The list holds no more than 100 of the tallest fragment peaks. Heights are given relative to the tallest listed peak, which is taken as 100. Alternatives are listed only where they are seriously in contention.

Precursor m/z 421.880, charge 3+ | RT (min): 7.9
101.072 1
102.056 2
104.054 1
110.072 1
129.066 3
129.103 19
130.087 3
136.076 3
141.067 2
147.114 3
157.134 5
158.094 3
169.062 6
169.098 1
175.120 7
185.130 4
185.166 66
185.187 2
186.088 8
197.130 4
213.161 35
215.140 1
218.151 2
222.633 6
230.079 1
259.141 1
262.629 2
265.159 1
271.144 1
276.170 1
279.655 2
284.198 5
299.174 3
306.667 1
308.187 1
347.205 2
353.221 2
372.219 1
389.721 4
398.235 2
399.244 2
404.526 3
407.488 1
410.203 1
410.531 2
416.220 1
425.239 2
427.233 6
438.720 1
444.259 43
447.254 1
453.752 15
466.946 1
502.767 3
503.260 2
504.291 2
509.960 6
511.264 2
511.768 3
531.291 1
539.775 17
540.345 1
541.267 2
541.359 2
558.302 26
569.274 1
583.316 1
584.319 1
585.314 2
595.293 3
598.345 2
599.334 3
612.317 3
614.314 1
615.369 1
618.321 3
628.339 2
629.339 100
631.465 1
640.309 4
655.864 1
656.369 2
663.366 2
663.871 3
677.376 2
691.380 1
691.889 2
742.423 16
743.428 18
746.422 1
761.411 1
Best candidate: GQGDGAYGGGLRR
Probability correct: 90%
Mods: none
Formula: C51H82N20O18
Matched intensity: 15%
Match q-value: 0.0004
Source protein: Conserved protein with an ATPase domain (DEACI_1744, A0A8S0X0G8)
Protein positions: 227-239
Residues the ladder does not order: G1-Q2, G8-R12
Peak labels: 101.072 Q immonium | 136.076 Y immonium | 158.094 a2 | 169.062 b2-NH3 | 175.120 y1 | 186.088 b2 | 308.187 y6^2+ | 389.721 y7^2+ | 425.239 y8^2+ | 453.752 y9^2+ | 511.264 y10^2+ | 511.768 y10^2+ isotope | 539.775 y11^2+ | 595.293 y12-NH3^2+ | 598.345 y6-NH3 | 615.369 y6 | 761.411 y7-NH3
Likely interfering peptide: VLANPATR [z=2] - 213.161 b2 | 276.170 y2 | 284.198 b3 | 347.205 y3 | 444.259 y4 | 558.302 y5 | 629.339 y6 | 742.423 y7

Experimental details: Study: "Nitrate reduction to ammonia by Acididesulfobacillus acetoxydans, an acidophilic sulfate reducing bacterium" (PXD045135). Material from Acididesulfobacillus acetoxydans was analysed. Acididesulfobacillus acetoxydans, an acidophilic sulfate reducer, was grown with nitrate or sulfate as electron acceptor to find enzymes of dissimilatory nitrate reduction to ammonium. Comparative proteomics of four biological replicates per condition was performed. The sample: strain: DSM 29876; material: cells; medium: anoxic basal medium with glycerol and yeast extract; time: mid-exponential phase; treatment: nitrate as electron acceptor (20 mM nitrate). Enzymatic digestion was performed using trypsin. Run on Orbitrap Exploris 480, fragmented with HCD.